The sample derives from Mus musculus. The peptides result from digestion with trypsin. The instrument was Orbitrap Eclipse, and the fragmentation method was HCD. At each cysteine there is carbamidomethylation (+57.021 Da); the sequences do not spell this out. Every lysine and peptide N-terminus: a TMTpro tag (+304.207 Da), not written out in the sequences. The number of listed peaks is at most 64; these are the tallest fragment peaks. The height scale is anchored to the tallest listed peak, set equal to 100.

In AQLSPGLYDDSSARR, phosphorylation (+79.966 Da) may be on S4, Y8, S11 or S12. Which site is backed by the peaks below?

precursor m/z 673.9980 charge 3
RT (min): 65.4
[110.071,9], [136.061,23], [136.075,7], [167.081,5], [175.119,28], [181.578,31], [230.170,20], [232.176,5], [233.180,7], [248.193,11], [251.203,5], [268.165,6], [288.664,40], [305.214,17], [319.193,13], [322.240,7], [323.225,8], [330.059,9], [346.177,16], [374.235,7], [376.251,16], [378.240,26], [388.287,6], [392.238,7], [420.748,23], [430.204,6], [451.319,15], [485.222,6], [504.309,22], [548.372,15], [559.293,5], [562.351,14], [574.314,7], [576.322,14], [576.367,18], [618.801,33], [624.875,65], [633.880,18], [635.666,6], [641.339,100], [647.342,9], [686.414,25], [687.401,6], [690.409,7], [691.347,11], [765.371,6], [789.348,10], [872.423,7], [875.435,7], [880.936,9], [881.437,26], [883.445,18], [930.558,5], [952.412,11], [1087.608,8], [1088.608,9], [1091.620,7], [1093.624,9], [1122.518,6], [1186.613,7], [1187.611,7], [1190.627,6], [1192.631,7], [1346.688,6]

The modification must be on S4, not on Y8, to fit y8++ at 485.222, y11++ at 618.801 and b5 at 881.437. y5++ at 288.664, y11++ at 618.801 and b5 at 881.437: consistent with S4, not with S11. The observation of y5++ at 288.664, y11++ at 618.801 and b5 at 881.437 is consistent with S4 and inconsistent with S12. The site is S4, and the peptide is written AQLS(+79.97)PGLYDDSSARR.

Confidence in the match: 99%
Peak annotations: 136.08 imm Y | 175.12 y1 | 268.17 int(PGL) | 288.66 y5++ | 305.21 cleaved tag | 346.18 y6++ | 376.25 b1 | 485.22 y8++ | 504.31 b2 | 559.29 y5-NH3 | 576.32 y5 | 618.80 y11++ | 641.34 precursor-H3PO4+++ | 686.41 b4-H3PO4 | 691.35 y6 | 789.35 y7-NH3 | 881.44 b5 | 952.41 y8-NH3 | 1122.52 y10-NH3 | 1346.69 b10-H3PO4